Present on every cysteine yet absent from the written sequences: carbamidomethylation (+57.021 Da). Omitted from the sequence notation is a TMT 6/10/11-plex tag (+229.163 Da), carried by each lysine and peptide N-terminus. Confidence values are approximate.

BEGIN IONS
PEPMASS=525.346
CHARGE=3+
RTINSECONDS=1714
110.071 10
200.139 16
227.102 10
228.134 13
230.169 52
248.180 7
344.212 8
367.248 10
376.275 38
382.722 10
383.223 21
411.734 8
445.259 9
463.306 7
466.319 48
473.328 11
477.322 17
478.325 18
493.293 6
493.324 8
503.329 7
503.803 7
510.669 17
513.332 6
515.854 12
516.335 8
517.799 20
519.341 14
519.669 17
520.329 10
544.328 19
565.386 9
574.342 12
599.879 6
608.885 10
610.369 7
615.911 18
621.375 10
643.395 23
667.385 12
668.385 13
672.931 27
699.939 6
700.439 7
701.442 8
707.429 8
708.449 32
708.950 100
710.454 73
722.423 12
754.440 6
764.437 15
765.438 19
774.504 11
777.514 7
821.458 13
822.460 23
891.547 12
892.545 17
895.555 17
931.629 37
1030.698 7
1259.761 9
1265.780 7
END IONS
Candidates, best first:
1. NTVVPTKK - very strong
Chemical formula: C63[13C]12H131N14[15N]3O18
Calculated mass: 1573.0172 Da
Explained intensity: 31%
Backbone bonds with an ion: 5 of 7
Organism: Felis catus
Measured neutral mass: 1573.016 Da
Order not fixed by the main ion series: P5-K7
Fragment annotation:
  230.169 cleaved tag
  344.212 b(1)
  376.275 y(1)
  445.259 b(2)
  466.319 y(4)++
  515.854 y(5)++
  516.335 a(3)
  519.341 p-H2O+++
  519.669 p-NH3+++
  544.328 b(3)
  565.386 y(6)++
  599.879 b(7)++
  615.911 y(7)++
  643.395 b(4)
  931.629 y(4)
  1030.698 y(5)

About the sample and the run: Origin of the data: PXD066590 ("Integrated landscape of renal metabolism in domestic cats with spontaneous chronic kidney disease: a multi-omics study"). The sample was obtained from Felis catus. Recorded for this sample: material: kidney cortex. The protease here was trypsin. Instrument used: Orbitrap Fusion Lumos.